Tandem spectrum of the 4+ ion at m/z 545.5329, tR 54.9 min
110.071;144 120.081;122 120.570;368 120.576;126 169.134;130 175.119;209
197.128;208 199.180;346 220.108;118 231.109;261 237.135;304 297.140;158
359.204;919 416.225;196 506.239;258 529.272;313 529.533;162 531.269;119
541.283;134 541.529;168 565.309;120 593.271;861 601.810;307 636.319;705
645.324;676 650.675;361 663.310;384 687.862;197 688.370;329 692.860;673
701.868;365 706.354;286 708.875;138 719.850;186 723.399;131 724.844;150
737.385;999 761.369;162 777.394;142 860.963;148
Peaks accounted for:
y1: 175.119
y3: 359.204
y4: 506.239
y5: 593.271
y5^2+: 297.140
y6: 706.354
y7: 777.394
b2: 237.135
b10^2+: 601.810
b11^2+: 645.324
b12^2+: 701.868
b13^2+: 737.385
y5-CH4SO: 529.272
b11-H2O^2+: 636.319
b12-H2O^2+: 692.860
p-CH4SO^4+: 529.533
imm H: 110.071
Likeliest peptide: VHINGC(+57.02)H(+57.02)TLLSLALSM(+15.99)PSR - favoured, 65%

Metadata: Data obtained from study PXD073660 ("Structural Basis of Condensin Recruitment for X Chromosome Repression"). The origin of the sample is Caenorhabditis elegans. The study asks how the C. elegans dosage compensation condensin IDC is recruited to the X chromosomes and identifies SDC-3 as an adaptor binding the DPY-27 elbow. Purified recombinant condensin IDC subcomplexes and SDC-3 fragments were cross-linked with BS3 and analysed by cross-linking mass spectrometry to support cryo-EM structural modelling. Experimental condition: treatment: BS3 cross-linking; dose: 0.5 mM BS3; extract: in-gel trypsin digest of cross-linked bands. Proteolysis was carried out with trypsin. MS/MS acquired on Orbitrap Ascend.